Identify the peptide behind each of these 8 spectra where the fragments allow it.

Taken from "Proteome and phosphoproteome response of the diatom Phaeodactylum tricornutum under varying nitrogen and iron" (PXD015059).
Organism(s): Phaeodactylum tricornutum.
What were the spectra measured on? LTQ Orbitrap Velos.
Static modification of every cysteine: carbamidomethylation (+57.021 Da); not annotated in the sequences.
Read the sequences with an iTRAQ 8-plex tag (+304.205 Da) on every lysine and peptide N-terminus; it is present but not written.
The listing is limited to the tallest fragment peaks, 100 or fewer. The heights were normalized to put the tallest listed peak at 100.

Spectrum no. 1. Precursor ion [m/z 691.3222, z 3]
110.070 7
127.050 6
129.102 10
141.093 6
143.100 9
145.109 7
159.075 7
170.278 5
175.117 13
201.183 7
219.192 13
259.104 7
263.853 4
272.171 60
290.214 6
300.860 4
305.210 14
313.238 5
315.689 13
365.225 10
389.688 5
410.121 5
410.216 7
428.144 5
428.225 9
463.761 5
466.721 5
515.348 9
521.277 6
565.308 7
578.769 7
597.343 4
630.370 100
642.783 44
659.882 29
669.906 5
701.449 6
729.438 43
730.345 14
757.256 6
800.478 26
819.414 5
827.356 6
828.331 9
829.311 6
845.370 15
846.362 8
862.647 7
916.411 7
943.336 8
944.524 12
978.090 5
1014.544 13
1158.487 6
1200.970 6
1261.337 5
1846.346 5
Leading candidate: PLDVASGNADSSQSS[+79.9663]PR
Match confidence: 0.85
Not ruled out: PLDVASGNADSSQS[+79.9663]SPR (prob. 0.10)
PTMs: phosphorylation on S15
Calculated mass: 2070.9526 Da
Measured neutral mass: 2070.945 Da
Ion assignments under the best match:
175.117  y1
272.171  y2
828.331  y7
943.336  y8
515.348  b2
630.370  b3
729.438  b4
800.478  b5
944.524  b7
428.225  y4-H3PO4
730.345  y7-H3PO4
845.370  y8-H3PO4
916.411  y9-H3PO4
827.356  y16-NH3++
701.449  a4
159.075  int(AS)
259.104  int(SGN)
305.210  cleaved tag
846.362  y8-H3PO4 M+1

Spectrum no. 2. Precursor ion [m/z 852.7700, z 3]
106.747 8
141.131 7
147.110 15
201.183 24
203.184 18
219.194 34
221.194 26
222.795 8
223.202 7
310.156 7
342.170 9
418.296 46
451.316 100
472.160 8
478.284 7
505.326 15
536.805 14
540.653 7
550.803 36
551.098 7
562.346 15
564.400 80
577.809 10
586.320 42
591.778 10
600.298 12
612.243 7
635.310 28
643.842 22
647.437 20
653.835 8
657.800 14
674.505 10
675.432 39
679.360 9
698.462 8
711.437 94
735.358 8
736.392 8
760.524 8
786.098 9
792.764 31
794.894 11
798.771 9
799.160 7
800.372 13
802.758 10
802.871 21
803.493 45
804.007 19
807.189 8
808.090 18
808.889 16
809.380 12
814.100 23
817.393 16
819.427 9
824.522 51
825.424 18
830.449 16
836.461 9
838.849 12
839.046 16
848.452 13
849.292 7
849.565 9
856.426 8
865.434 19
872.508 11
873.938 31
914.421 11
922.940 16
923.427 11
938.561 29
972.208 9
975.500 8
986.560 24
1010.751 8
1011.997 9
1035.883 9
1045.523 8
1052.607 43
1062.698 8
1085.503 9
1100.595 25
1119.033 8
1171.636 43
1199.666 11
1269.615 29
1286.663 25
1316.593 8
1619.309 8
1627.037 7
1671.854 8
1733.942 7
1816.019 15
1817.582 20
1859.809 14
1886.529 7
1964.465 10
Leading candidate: LSGLQS[+79.9663]NNASM[+15.9949]NNLM[+15.9949]LK picked at isotope +1
Match confidence: 0.99
Not ruled out: none close
PTMs: phosphorylation on S6, oxidation on M11 and oxidation on M15
Calculated mass: 2554.2746 Da
Measured neutral mass: 2555.288 Da (M+1 peak)
Ion assignments:
451.316  y1
564.400  y2
711.437  y3
824.522  y4
938.561  y5
1052.607  y6
1286.663  y8
643.842  y8++
679.360  y9++
736.392  y10++
418.296  b1
505.326  b2
562.346  b3
675.432  b4
803.493  b5
1269.615  b9
760.524  y4-CH4SO
872.508  b6-H3PO4
986.560  b7-H3PO4
1100.595  b8-H3PO4
1171.636  b9-H3PO4
647.437  a4

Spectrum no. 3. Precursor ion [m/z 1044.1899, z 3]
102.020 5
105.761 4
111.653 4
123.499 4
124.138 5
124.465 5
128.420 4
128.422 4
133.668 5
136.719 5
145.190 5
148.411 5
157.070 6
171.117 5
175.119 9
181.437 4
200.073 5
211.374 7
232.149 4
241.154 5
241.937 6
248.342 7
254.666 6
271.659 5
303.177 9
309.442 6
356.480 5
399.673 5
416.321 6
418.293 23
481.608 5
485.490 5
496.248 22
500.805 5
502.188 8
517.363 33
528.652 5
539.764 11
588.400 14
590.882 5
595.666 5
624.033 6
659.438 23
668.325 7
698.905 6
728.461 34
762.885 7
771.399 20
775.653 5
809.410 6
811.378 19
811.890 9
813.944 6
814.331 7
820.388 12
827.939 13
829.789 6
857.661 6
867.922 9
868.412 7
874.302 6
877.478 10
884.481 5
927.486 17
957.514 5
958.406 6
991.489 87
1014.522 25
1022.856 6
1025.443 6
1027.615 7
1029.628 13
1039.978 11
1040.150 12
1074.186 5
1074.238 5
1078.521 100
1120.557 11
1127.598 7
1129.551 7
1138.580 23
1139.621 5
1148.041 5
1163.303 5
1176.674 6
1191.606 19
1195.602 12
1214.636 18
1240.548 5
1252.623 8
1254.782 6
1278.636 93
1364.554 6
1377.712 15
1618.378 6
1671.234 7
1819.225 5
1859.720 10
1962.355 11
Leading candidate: unidentified
Measured neutral mass: 3129.548 Da

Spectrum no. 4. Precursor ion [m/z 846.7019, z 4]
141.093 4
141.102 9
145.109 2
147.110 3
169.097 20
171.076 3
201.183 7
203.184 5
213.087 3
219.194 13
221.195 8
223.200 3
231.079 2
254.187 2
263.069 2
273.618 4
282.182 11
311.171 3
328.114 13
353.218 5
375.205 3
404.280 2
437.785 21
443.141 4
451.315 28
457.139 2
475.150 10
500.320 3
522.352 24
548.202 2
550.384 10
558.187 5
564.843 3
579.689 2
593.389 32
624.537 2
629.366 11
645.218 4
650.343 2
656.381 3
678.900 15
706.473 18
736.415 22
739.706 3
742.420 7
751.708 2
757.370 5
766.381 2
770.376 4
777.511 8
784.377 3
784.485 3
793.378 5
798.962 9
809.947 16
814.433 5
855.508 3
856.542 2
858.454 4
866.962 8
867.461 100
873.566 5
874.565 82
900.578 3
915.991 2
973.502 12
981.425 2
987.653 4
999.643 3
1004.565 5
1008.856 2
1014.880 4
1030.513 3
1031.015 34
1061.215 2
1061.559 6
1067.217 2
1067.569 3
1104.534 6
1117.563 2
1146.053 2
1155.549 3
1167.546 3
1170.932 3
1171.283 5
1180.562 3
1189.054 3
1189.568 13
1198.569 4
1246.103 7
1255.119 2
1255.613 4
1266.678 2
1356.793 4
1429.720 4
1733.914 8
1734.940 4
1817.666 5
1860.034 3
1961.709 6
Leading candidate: YKVEEVDFDPDDM[+15.9949]TSLPAIAAK picked at isotope +1
Match confidence: 0.99
Not ruled out: none close
PTMs: oxidation on M13
Calculated mass: 3381.7782 Da
Measured neutral mass: 3382.778 Da (M+1 peak)
Ion assignments:
451.315  y1
522.352  y2
593.389  y3
706.473  y4
777.511  y5
874.565  y6
437.785  y6++
987.653  y7
900.578  b2
999.643  b3
500.320  b3++
564.843  b4++
629.366  b5++
1356.793  b6
678.900  b6++
736.415  b7++
809.947  b8++
1733.914  b9
867.461  b9++
915.991  b10++
973.502  b11++
1031.015  b12++
1104.534  b13++
1198.569  b15++
1255.119  b16++
858.454  b9-H2O++
1146.053  b14-H2O++
1189.568  b15-H2O++
1246.103  b16-H2O++
141.102  int(PA-CO)
169.097  int(PA)
213.087  int(DP)
263.069  int(DM[+15.9949])
282.182  int(LPA)
328.114  int(DPD)
353.218  int(PAIA)
443.141  int(DPDD)
475.150  int(PDDM[+15.9949])
1255.613  b16++ M+1
1734.940  b9 M+1

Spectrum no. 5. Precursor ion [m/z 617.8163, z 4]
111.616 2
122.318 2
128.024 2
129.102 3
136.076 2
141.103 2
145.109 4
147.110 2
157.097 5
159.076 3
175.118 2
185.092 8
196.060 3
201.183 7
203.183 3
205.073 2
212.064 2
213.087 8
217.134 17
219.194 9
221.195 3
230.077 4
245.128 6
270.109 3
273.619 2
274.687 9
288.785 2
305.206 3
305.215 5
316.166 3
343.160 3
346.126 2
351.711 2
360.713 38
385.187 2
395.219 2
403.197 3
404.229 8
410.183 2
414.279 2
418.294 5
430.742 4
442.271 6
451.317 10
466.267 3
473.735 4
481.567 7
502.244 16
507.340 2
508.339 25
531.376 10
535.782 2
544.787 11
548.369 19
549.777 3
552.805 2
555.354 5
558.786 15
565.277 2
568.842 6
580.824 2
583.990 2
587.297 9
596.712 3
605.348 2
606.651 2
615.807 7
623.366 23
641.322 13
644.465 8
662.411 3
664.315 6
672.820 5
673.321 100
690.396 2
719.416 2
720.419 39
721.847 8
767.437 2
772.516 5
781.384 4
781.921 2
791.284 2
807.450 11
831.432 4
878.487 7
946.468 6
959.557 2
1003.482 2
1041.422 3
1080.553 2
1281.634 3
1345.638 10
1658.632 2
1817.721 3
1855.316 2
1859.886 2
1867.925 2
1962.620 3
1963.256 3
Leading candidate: HLM[+15.9949]EDGLGGDPFASPDGK picked at isotope +1
Match confidence: 0.99
Not ruled out: none close
PTMs: oxidation on M3
Calculated mass: 2466.2310 Da
Measured neutral mass: 2467.236 Da (M+1 peak)
Ion assignments:
451.317  y1
508.339  y2
623.366  y3
720.419  y4
360.713  y4++
807.450  y5
404.229  y5++
878.487  y6
442.271  b1
555.354  b2
831.432  b4
946.468  b5
473.735  b5++
1003.482  b6
502.244  b6++
558.786  b7++
587.297  b8++
615.807  b9++
1345.638  b10
673.321  b10++
721.847  b11++
605.348  y3-H2O
395.219  y5-H2O++
430.742  y6-H2O++
552.805  y8-H2O++
767.437  b4-CH4SO
549.777  b7-H2O++
1281.634  b10-CH4SO
664.315  b10-H2O++
414.279  a1
157.097  int(SP-CO)
159.076  int(AS)
185.092  int(SP)
213.087  int(DP)
217.134  int(PF-CO)
230.077  int(GGD)
245.128  int(PF)
270.109  int(GDP)
316.166  int(PFA)
343.160  int(DGLG)
403.197  int(PFAS)
305.215  cleaved tag

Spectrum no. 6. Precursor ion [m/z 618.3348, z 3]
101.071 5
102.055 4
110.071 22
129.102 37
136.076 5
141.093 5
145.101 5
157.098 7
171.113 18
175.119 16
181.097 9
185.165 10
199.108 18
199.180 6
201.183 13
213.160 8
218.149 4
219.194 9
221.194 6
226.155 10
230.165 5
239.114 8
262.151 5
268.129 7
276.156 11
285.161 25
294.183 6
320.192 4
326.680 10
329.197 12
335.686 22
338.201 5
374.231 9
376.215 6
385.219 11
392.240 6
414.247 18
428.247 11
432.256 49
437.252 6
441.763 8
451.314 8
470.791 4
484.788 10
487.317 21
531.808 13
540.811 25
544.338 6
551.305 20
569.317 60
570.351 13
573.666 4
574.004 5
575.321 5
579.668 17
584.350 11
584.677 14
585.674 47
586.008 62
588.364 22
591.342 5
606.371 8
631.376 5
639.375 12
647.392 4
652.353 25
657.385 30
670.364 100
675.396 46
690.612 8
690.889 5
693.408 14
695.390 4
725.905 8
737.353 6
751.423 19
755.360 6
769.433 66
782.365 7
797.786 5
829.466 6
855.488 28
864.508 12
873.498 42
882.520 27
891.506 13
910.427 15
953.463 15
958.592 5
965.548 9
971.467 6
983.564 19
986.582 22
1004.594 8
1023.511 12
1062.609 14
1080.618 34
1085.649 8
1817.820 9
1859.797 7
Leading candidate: SLTS[+79.9663]PTLVTHGISR
Match confidence: 0.95
Not ruled out: none close
PTMs: phosphorylation on S4
Calculated mass: 1851.9762 Da
Measured neutral mass: 1851.983 Da
Ion assignments:
175.119  y1
262.151  y2
432.256  y4
569.317  y5
285.161  y5++
670.364  y6
335.686  y6++
769.433  y7
385.219  y7++
882.520  y8
441.763  y8++
983.564  y9
1080.618  y10
540.811  y10++
606.371  b3
971.467  b6
414.247  y4-H2O
551.305  y5-H2O
276.156  y5-H2O++
652.353  y6-H2O
326.680  y6-H2O++
751.423  y7-H2O
376.215  y7-H2O++
864.508  y8-H2O
965.548  y9-H2O
1062.609  y10-H2O
531.808  y10-H2O++
575.321  y11-H3PO4++
487.317  b2-H2O
588.364  b3-H2O
675.396  b4-H3PO4
755.360  b4-H2O
873.498  b6-H3PO4
953.463  b6-H2O
986.582  b7-H3PO4
1085.649  b8-H3PO4
690.889  b11-H3PO4++
585.674  p-H3PO4+++
171.113  int(GI)
181.097  int(PT-H2O)
185.165  int(LV-CO)
199.108  int(PT)
213.160  int(LV)
239.114  int(TH)
110.071  Imm-H
586.008  p-H3PO4+++ M+1

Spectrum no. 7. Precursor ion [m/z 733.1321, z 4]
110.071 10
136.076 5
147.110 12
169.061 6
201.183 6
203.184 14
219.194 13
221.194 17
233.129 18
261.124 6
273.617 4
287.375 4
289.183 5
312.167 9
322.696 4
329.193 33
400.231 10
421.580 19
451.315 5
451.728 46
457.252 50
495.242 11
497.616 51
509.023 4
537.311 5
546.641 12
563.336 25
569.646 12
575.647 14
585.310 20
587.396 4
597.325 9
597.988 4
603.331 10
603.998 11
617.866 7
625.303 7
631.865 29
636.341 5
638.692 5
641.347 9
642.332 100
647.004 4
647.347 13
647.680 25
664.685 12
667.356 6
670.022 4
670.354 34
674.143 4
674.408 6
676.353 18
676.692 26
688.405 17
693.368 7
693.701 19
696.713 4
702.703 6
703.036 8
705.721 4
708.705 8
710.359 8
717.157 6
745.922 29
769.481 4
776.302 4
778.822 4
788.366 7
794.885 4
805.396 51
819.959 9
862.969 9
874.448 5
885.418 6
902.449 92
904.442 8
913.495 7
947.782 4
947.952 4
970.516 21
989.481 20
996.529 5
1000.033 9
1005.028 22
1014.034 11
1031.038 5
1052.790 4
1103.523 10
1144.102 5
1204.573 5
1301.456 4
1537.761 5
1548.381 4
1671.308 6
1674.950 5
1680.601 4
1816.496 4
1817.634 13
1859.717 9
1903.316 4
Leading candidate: TASEKHIDFSTNSPYGQGAPGR picked at isotope +1
Match confidence: 0.99
Not ruled out: none close
PTMs: only the fixed ones
Calculated mass: 2927.4987 Da
Measured neutral mass: 2928.499 Da (M+1 peak)
Ion assignments:
329.193  y3
400.231  y4
457.252  y5
585.310  y6
642.332  y7
805.396  y8
902.449  y9
451.728  y9++
989.481  y10
495.242  y10++
1103.523  y11
1204.573  y12
693.368  b4
563.336  b5++
631.865  b6++
421.580  b6+++
688.405  b7++
745.922  b8++
497.616  b8+++
546.641  b9+++
862.969  b10++
575.647  b10+++
913.495  b11++
970.516  b12++
647.347  b12+++
1014.034  b13++
676.353  b13+++
708.705  b14+++
1144.102  b15++
312.167  y3-NH3
625.303  y7-NH3
788.366  y8-NH3
885.418  y9-NH3
1005.028  b13-H2O++
233.129  int(PY-CO)
261.124  int(PY)
110.071  Imm-H
136.076  Imm-Y
647.680  b12+++ M+1
676.692  b13+++ M+1

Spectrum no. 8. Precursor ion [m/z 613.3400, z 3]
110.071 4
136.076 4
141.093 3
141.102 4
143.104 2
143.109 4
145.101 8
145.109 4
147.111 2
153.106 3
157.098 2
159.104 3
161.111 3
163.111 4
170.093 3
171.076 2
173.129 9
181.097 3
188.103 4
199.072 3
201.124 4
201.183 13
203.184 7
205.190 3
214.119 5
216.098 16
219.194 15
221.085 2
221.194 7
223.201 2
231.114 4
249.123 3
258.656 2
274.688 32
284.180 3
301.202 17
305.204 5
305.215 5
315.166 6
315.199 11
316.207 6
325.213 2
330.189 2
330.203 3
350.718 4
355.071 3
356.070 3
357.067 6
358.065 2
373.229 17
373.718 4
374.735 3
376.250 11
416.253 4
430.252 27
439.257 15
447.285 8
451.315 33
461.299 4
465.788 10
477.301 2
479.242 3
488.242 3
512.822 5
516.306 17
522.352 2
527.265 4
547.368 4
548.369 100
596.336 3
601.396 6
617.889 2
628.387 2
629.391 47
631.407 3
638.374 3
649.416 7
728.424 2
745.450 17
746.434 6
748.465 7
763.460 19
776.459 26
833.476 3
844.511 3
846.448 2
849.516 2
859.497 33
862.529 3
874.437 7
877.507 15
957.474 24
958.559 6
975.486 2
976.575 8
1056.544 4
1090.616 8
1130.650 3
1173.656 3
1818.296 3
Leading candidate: AAS[+79.9663]LFTVNTPK picked at isotope +1
Match confidence: 0.99
Not ruled out: none close
PTMs: phosphorylation on S3
Calculated mass: 1836.0008 Da
Measured neutral mass: 1836.998 Da (M+1 peak)
Ion assignments:
451.315  y1
548.369  y2
274.688  y2++
649.416  y3
325.213  y3++
763.460  y4
862.529  y5
376.250  b1
447.285  b2
874.437  b5
975.486  b6
631.407  y3-H2O
316.207  y3-H2O++
745.450  y4-H2O
746.434  y4-NH3
373.229  y4-H2O++
373.718  y4-NH3++
844.511  y5-H2O
516.306  b3-H3PO4
629.391  b4-H3PO4
776.459  b5-H3PO4
877.507  b6-H3PO4
957.474  b6-H2O
976.575  b7-H3PO4
1056.544  b7-H2O
1090.616  b8-H3PO4
846.448  a5
173.129  int(TV-CO)
188.103  int(NT-CO)
201.124  int(TV)
214.119  int(VN)
216.098  int(NT)
231.114  int(FT-H2O)
249.123  int(FT)
315.166  int(TVN)
305.215  cleaved tag